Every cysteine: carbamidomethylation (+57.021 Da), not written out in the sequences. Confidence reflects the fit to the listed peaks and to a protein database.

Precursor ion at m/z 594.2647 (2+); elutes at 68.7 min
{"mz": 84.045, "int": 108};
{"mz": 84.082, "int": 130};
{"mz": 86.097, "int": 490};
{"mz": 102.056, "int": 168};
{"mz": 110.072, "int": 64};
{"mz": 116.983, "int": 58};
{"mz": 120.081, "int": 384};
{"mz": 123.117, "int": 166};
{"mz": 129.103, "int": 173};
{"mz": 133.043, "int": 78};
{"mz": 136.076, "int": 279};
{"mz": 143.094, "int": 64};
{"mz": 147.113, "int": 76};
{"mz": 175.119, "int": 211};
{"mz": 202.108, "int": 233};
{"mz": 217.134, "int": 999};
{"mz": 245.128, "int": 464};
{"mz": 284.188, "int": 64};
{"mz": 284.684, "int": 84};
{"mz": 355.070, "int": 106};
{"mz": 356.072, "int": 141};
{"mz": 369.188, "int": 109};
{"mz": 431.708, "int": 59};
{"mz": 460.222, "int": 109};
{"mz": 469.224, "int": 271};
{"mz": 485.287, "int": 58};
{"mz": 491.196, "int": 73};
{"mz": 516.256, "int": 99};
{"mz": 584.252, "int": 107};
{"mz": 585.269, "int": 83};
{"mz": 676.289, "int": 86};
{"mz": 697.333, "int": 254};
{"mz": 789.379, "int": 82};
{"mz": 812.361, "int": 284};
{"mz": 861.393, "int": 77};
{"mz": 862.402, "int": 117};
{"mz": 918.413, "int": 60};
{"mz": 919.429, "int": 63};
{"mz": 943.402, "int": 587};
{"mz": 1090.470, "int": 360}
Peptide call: PFMDIDYMR
Assignment confidence: firm, 99%
Modifications: none | Theoretical neutral mass: 1186.5151 Da | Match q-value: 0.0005 | Protein match: Glyceraldehyde 3-phosphate dehydrogenase alternative name: imm downregulated 12 (GAP, D7FMT2) | Peptide ends: one end was not made by the enzyme | Order not shown by the fragments: Y7-M8
Peak assignments: 86.097: immonium L/I; 120.081: immonium F; 136.076: immonium Y; 175.119: y(1); 217.134: a(2); 245.128: b(2); 469.224: y(3); 491.196: b(4); 584.252: y(4); 697.333: y(5); 812.361: y(6); 943.402: y(7); 1090.470: y(8)

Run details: Species of origin: Ectocarpus siliculosus. The study surveys histone post-translational modifications in the brown alga Ectocarpus by mass spectrometry of gel-purified histones. It combines this census with ChIP-seq and RNA-seq of sporophyte and gametophyte generations to relate histone marks to generation-biased gene expression. The deposited runs are identification runs. Digestion was done with trypsin. Acquired on Q Exactive HF-X with HCD.